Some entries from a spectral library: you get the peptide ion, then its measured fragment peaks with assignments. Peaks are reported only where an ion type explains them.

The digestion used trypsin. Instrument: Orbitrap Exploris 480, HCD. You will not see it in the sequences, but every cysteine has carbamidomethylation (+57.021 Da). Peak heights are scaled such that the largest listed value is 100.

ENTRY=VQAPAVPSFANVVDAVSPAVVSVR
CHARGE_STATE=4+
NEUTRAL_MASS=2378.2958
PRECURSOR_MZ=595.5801
#m/z;INTENSITY [%];annotation
120.081;64;imm F
141.102;12;internal AP-CO
169.097;25;internal AP
171.113;7;internal AV
175.119;14;y1
185.093;12;internal PS
186.088;9;internal AN
186.124;7;internal NV-CO
187.108;11;internal VS
211.108;8;b2-NH3
214.118;7;internal NV
215.103;10;internal VD
228.134;45;b2
240.134;9;internal APA
256.129;8;internal SPA
268.164;21;internal PAV
286.141;15;internal VDA
299.171;26;b3
339.202;19;internal APAV
361.218;13;y3
364.226;37;y7++
407.745;13;y8++
450.238;11;b5-NH3
460.290;31;y4
467.262;25;b5
517.238;18;internal PSFAN
538.333;9;a6
559.355;29;y5
566.328;74;b6
616.312;20;internal PSFANV
630.395;28;y6
727.447;100;y7
732.405;10;b8-H2O
814.482;81;y8
913.542;15;y9
984.578;7;y10
1082.564;7;b11
1099.598;19;y11
1198.675;9;y12
Probability correct: 99%

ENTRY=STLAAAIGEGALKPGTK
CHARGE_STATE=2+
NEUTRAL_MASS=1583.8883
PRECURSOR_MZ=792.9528
#m/z;INTENSITY [%];annotation
129.103;11;y1-H2O
147.112;7;y1
187.071;5;internal GE
189.087;7;b2
242.186;4;internal LK
256.166;4;internal LAA
284.160;20;b3-H2O
302.171;13;b3
327.204;6;internal LAAA
355.197;7;b4-H2O
373.208;18;b4
402.236;49;y4
416.249;6;a5
426.234;16;b5-H2O
444.244;19;b5
487.286;6;a6
497.271;23;b6-H2O
515.284;33;b6
530.329;13;y5
592.341;4;b13++
606.852;5;y13++
610.357;7;b7-H2O
628.373;10;b7
642.370;5;y14++
643.417;6;y6
698.917;5;y15++
714.455;4;y7
771.474;24;y8
900.514;13;y9
957.536;100;y10
1055.574;4;b12
1070.622;45;y11
1141.656;39;y12
1183.660;4;b13
1212.697;27;y13
1283.735;13;y14
Probability correct: 99%

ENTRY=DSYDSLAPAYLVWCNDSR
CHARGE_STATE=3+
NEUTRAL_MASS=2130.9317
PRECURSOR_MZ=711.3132
#m/z;INTENSITY [%];annotation
136.076;84;imm Y
141.103;7;internal AP-CO
159.091;29;imm W
169.097;10;internal AP
175.119;12;y1
185.164;27;internal LV-CO
201.123;16;internal SL
203.065;11;b2
213.160;13;internal LV
262.150;20;y2
316.151;8;internal DSL
332.161;16;internal PAY
348.118;9;b3-H2O
366.131;7;b3
445.243;15;internal PAYL
491.219;14;y4
642.299;13;y10++
651.251;48;y5
734.299;8;b7-H2O
752.307;16;b7
837.329;100;y6
920.400;9;b9
936.393;44;y7
1049.486;12;y8
1083.472;8;b10
1380.634;12;y11
Probability correct: 90%